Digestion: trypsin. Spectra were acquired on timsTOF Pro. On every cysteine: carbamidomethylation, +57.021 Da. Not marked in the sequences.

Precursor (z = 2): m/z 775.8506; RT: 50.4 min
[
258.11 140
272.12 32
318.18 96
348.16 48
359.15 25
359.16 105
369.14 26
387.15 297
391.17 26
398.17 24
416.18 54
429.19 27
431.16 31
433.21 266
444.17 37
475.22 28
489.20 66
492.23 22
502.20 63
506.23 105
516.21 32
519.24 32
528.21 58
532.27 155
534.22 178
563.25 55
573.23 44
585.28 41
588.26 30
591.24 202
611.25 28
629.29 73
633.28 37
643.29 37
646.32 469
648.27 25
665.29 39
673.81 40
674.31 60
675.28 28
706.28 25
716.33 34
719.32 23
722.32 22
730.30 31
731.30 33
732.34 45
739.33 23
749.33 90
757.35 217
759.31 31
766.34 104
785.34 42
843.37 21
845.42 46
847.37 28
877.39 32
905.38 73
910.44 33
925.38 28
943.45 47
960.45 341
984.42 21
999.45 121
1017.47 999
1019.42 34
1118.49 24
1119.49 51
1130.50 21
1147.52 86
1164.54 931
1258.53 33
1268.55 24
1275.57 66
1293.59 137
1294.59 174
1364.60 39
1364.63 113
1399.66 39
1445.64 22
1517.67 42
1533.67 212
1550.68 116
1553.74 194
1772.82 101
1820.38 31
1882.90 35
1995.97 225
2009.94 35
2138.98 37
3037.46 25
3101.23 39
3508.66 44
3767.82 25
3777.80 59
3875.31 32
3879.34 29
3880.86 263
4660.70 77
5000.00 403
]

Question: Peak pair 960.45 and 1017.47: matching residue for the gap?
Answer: The gap equals 57.02 and corresponds to glycine (G), which has a residue mass of 57.02.

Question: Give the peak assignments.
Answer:
b3	258.11
int. AAE	272.12
y3	318.18
int. AEF	348.16
a4	359.16
b4-18	369.14
b4	387.15
y4-17	416.18
int. WQN	429.19
y4	433.21
a5	506.23
b5-18	516.21
int. FGWQ	519.24
y5	532.27
b5	534.22
a6	563.25
b6-18	573.23
b6	591.24
y6-17	629.29
y6	646.32
y12-18^2+	673.81
y12-17^2+	674.31
y7-17	757.35
b7-18	759.31
b8	905.38
y8	960.45
y9	1017.47
b9	1019.42
b10	1118.49
y10-17	1147.52
y10	1164.54
y11-18	1275.57
y11	1293.59
y11 13C	1294.59
y12	1364.63
precursor	1550.68

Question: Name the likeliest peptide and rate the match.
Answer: DAAEFGWQNVDNGK
P(correct): 0.99